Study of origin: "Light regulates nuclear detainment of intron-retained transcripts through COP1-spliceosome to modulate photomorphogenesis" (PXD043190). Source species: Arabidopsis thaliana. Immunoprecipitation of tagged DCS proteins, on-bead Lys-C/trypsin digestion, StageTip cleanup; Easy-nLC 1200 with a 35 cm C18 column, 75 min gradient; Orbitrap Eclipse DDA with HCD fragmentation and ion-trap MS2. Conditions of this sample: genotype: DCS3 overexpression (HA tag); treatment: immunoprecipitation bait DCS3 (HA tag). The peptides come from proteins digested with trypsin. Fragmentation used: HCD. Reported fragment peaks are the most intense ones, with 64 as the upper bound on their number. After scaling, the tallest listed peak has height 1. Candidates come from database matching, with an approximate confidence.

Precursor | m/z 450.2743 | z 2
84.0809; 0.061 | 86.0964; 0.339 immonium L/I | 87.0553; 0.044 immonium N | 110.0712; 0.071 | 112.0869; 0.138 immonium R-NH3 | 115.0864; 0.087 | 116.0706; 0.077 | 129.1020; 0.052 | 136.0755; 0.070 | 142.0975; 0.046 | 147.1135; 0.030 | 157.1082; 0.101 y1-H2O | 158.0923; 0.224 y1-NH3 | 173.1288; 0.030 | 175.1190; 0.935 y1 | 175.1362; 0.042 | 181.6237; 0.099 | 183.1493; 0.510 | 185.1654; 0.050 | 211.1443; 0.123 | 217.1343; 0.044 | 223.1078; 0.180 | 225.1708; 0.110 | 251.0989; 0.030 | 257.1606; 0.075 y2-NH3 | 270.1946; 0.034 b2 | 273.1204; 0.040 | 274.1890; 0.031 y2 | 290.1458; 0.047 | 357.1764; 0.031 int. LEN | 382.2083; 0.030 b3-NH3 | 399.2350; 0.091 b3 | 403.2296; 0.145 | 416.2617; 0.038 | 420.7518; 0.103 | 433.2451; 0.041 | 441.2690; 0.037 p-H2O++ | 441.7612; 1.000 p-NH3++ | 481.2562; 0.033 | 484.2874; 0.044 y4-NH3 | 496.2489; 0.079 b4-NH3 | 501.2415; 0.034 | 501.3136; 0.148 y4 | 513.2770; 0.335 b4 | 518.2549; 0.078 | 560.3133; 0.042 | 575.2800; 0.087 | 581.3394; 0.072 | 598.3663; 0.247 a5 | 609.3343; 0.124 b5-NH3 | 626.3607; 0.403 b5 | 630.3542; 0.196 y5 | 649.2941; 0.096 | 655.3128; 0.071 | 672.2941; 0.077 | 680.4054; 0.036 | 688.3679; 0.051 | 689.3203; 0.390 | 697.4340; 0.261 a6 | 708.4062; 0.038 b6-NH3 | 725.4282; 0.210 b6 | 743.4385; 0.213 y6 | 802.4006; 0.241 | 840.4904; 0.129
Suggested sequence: RLENIVR
How sure: 0.80
Next best: RLENLVR - 0.15
Measured neutral mass: 898.534 Da
Probable second peptide in the scan: PLNGDLDR, 2+, precursor 450.23. Ions: 211.1443 is b2, 290.1458 is y2, 403.2296 is y3, 518.2549 is y4, 575.2800 is y5, 689.3203 is y6, 802.4006 is y7